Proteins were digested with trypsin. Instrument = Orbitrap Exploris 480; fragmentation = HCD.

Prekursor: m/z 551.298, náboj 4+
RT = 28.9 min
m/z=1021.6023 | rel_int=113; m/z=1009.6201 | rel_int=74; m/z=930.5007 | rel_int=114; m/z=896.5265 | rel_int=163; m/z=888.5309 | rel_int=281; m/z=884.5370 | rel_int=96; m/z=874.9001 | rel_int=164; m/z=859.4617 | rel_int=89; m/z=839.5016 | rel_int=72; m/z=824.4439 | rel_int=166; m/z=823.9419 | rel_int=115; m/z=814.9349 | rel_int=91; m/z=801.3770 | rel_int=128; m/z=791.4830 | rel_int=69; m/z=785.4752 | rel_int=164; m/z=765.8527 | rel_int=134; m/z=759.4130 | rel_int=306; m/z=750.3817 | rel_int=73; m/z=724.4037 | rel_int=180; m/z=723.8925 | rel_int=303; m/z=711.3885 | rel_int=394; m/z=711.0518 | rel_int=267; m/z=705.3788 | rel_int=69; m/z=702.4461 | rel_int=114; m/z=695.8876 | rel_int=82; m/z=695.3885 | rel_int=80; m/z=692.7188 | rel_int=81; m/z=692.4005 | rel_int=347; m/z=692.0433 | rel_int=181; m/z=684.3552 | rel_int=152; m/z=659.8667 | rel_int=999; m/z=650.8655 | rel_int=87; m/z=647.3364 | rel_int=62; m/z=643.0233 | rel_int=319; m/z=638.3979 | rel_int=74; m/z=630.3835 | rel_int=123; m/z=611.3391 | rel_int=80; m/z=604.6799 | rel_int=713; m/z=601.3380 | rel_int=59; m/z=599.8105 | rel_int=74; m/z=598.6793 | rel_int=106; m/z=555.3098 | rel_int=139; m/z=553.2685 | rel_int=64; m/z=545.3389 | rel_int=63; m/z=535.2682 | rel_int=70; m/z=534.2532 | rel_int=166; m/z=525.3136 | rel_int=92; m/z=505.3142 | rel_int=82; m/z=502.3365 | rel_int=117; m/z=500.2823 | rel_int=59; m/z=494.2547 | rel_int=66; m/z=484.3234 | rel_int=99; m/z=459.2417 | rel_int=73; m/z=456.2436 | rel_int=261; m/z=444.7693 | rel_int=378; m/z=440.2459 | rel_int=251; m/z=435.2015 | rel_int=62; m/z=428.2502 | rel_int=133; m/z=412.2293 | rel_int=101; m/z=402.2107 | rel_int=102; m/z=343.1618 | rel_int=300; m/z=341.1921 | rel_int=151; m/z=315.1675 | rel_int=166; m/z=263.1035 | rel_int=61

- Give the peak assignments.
  502.3365  y4+
702.4461  y6+ +SL
839.5016  y7+ +H
896.5265  y8+ +G
1009.6201  y9+ +L
505.3142  y9++
630.3835  y11++ +LH
604.6799  y16+++
692.0433  y18+++ +FD
711.0518  y19+++ +G
643.0233  b18+++
484.3234  y4-H2O+
711.3885  y19+++ M+1

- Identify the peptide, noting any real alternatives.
  AGFDPSRPDLHLGHSLLLTR - 0.95
Further peaks fit a co-eluting peptide: AGDVIVEAGAPAEHVFLLAHGK, 4+, precursor 551.05. Ions: y3+ 341.1921, b4+ 343.1618, y4+ 412.2293, b5+ 456.2436, y5+ 525.3136, b6+ 555.3098, y6+ 638.3979, b7+ 684.3552, y8+ 884.5370